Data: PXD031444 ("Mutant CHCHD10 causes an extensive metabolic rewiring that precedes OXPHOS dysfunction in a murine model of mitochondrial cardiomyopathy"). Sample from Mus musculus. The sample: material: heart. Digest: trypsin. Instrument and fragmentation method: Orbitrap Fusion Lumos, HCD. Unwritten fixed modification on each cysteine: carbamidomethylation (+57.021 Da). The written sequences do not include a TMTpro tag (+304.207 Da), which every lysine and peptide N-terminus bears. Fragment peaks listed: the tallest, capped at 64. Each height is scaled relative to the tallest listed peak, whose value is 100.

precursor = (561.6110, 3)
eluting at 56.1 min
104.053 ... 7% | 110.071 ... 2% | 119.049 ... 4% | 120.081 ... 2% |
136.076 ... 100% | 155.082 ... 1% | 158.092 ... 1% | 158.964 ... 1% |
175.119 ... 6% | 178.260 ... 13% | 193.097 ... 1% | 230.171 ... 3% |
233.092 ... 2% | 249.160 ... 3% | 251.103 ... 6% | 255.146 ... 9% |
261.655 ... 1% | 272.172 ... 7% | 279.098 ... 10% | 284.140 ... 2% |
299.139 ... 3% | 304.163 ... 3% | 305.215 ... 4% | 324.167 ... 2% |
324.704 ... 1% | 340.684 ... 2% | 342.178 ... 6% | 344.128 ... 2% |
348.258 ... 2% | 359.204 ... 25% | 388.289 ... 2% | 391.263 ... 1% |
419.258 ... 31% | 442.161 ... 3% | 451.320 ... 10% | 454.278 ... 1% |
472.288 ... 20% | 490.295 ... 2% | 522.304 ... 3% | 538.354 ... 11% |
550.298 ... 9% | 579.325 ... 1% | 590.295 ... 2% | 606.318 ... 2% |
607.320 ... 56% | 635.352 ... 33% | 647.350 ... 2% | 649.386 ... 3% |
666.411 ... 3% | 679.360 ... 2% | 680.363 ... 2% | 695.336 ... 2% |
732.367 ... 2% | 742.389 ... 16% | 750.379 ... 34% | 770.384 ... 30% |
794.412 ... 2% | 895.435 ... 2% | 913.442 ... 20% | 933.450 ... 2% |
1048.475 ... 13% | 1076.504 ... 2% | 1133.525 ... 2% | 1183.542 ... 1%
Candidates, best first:
#1 NMGYYDYISPR	99%
PTMs: only the fixed ones | Chemical formula: C70[13C]7H112N16[15N]2O22S | Calculated monoisotopic mass: 1681.8095 Da | Mass error: +1.0 ppm | Matched intensity: 83% | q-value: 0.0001 | Organism: Mus musculus | Neutral mass: 1681.811 Da | Order not shown by the fragments: none
Matched peaks: 104.053 -> immonium M | 136.076 -> immonium Y | 158.092 -> y1-NH3 | 175.119 -> y1 | 251.103 -> int. YD-CO | 255.146 -> y2-NH3 | 272.172 -> y2 | 279.098 -> int. YD | 305.215 -> whole tag | 342.178 -> y3-NH3 | 359.204 -> y3 | 391.263 -> a1 | 419.258 -> b1 | 442.161 -> int. YYD | 454.278 -> y4-H2O | 472.288 -> y4 | 522.304 -> a2 | 550.298 -> b2 | 579.325 -> a3 | 590.295 -> b3-NH3 | 607.320 -> b3 | 635.352 -> y5 | 732.367 -> y6-H2O | 742.389 -> a4 | 750.379 -> y6 | 770.384 -> b4 | 895.435 -> y7-H2O | 913.442 -> y7 | 933.450 -> b5 | 1048.475 -> b6 | 1076.504 -> y8 | 1133.525 -> y9